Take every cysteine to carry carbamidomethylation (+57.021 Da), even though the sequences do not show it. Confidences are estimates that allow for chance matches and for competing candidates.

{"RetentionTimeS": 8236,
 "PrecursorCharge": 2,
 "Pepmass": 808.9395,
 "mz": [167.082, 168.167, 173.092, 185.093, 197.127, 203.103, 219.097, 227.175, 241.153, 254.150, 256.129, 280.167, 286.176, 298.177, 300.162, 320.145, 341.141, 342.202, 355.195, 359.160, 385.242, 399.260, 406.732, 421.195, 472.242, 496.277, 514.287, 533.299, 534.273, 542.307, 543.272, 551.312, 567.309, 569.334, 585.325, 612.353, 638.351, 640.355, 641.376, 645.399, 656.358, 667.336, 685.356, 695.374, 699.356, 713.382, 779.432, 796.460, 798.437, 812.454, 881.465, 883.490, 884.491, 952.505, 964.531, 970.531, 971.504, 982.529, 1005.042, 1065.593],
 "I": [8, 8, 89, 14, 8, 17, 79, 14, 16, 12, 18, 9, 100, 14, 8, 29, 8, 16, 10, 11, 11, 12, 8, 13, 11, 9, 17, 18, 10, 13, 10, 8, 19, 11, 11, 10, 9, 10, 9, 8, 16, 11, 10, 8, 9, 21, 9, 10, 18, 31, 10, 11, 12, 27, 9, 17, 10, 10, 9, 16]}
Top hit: TALLDAAGVASLLTTAE
Confidence in the match: 0.99
Formula: C70H121N17O26 | Monoisotopic mass: 1615.8669 Da | Cleavages seen: 14 of 16 | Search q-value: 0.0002 | Termini: one end was not made by the enzyme | Residues the ladder does not order: T1-A2, A16-E17
Fragment ions: 173.092 (b2); 185.093 (int TT-H2O); 203.103 (int TT); 219.097 (y2); 227.175 (int LL); 286.176 (b3); 320.145 (y3); 342.202 (int LLD); 385.242 (int ASLL); 399.260 (b4); 421.195 (y4); 496.277 (b5-H2O); 514.287 (b5); 534.273 (y5); 567.309 (b6-H2O); 585.325 (b6); 638.351 (b7-H2O); 656.358 (b7); 695.374 (b8-H2O); 713.382 (b8); 812.454 (b9); 883.490 (b10); 884.491 (b10 isotope); 952.505 (b11-H2O); 970.531 (b11); 1065.593 (b12-H2O)

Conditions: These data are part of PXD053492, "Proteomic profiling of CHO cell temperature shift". Material from Cricetulus griseus was analysed. Sample conditions: strain: CHO-K1 (monoclonal antibody producing); material: cells; medium: SFM-II; treatment: 37 °C (no shift). Proteins were subjected to digestion with trypsin. These are HCD spectra acquired on Orbitrap Eclipse.